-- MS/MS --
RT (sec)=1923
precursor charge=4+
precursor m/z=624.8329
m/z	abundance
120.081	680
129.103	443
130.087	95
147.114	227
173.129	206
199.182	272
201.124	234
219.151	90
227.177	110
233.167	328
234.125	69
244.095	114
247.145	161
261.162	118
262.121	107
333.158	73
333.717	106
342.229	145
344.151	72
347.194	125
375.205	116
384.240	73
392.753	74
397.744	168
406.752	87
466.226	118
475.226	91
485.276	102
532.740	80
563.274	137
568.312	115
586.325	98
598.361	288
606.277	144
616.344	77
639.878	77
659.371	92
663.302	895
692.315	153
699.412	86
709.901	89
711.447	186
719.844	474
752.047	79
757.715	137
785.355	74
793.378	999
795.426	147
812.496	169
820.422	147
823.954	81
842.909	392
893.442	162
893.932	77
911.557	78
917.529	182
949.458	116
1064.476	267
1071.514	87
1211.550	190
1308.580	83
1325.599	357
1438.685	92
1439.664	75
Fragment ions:
147.114: y1 +K
347.194: y3 +AE
563.274: y5 +SE
692.315: y6 +E
820.422: y7 +K
949.458: y8 +E
475.226: y8++
1064.476: y9 +D
532.740: y9++
1211.550: y10 +F
606.277: y10++
1325.599: y11 +N
663.302: y11++
1438.685: y12 +I
719.844: y12++
793.378: y13++ +F
842.909: y14++ +V
893.442: y15++ +T
1071.514: y18++ +DQL
227.177: b2 +IL
598.361: b5 +KDQ
711.447: b6 +L
812.496: b7 +T
406.752: b7++
911.557: b8 +V
129.103: y1-H2O
130.087: y1-NH3
466.226: y8-H2O++
1308.580: y11-NH3
397.744: b7-H2O++
199.182: a2
173.129: int TV-CO
201.124: int TV
219.151: int VF-CO
233.167: int FI-CO
234.125: int NF-CO
244.095: int DQ
247.145: int VF
261.162: int FI
262.121: int NF
375.205: int FIN
485.276: int LKDQ
120.081: Imm-F
Putative peptide: ILKDQLTVFINFDEKESEAEK, 99%
Modifications: none; Monoisotopic mass: 2495.2795 Da; Matched intensity: 82%; Bond coverage: 16 of 20; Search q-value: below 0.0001

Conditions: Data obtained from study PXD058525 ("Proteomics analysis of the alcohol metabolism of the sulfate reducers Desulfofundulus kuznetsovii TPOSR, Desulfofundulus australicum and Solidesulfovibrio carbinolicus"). Proteolysis was carried out with trypsin. Instrument used: Orbitrap Exploris 480. Fragmentation used: HCD.